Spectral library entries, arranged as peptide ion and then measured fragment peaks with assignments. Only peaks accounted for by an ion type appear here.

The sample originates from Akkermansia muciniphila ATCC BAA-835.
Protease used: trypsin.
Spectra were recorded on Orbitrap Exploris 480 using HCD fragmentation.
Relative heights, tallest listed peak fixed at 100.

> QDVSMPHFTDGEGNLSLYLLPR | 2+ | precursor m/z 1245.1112
[175.1193,14] = y1
[244.0933,13] = b2
[255.1460,9] = y2-NH3
[272.1718,48] = y2
[343.1604,15] = b3
[385.2562,24] = y3
[412.1822,19] = b4-H2O
[413.1694,13] = b4-NH3
[430.1944,17] = b4
[498.3390,13] = y4
[543.2213,16] = b5-H2O
[598.2657,13] = internal-PHFTD
[661.4015,14] = y5
[778.3204,17] = b7-NH3
[795.3403,11] = b7
[861.5294,12] = y7
[916.4641,10] = y16++
[925.3983,12] = b8-NH3
[956.4961,21] = y17-NH3++
[964.9984,53] = y17++
[1141.4696,11] = b10-NH3
[1145.6724,22] = y10
[1146.6725,26] = y10 iso1
[1158.4987,12] = b10
[1159.4944,14] = b10 iso1
[1236.6119,100] = prec-NH3++
[1331.7332,44] = y12
[1332.7366,58] = y12 iso1
[1446.7690,10] = y13
[1547.8054,24] = y14
[1694.8923,12] = y15
[1928.9780,9] = y17
Posterior probability: 99%

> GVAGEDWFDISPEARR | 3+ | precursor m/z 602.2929
[102.0552,3] = immonium E
[120.0805,3] = immonium F
[129.0663,4] = internal-AG
[129.1022,95] = a2
[157.0970,25] = b2
[159.0918,4] = immonium W
[175.1189,10] = y1
[187.0715,2] = internal-GE
[228.1344,4] = b3
[358.1952,3] = y6++
[373.1376,3] = internal-AGED
[402.2578,4] = y3
[414.7378,20] = y7++
[472.2516,6] = y8++
[545.7857,16] = y9++
[611.3249,4] = y5-NH3
[628.3514,3] = y5
[638.8251,39] = y10++
[696.3388,28] = y11++
[698.3617,6] = y6-NH3
[715.3817,4] = y6
[760.8591,10] = y12++
[789.3715,52] = y13++
[824.8898,100] = y14++
[828.4675,7] = y7
[926.4704,5] = y8-NH3
[943.4991,2] = y8
[1073.5325,3] = y9-NH3
Posterior probability: 99%

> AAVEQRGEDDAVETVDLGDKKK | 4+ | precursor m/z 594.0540
[102.0548,18] = immonium E
[115.0865,100] = a2
[129.1021,80] = y1-H2O
[130.0864,22] = y1-NH3
[143.0814,76] = b2
[147.1126,61] = y1
[242.1508,15] = b3
[275.2070,20] = y2
[403.3026,20] = y3
[502.2948,20] = y9++
[536.2425,15] = b10++
[557.8120,23] = y10-H2O++
[566.8143,32] = y10++
[575.3528,40] = y5
[668.3413,35] = y18+++
[688.4379,31] = y6
[711.3540,87] = y19+++
[744.3759,91] = y20+++
[768.0561,27] = y21+++
[803.4618,78] = y7
[1003.5809,48] = y9
[1071.4802,16] = b10
[1132.6169,46] = y10
Posterior probability: 99%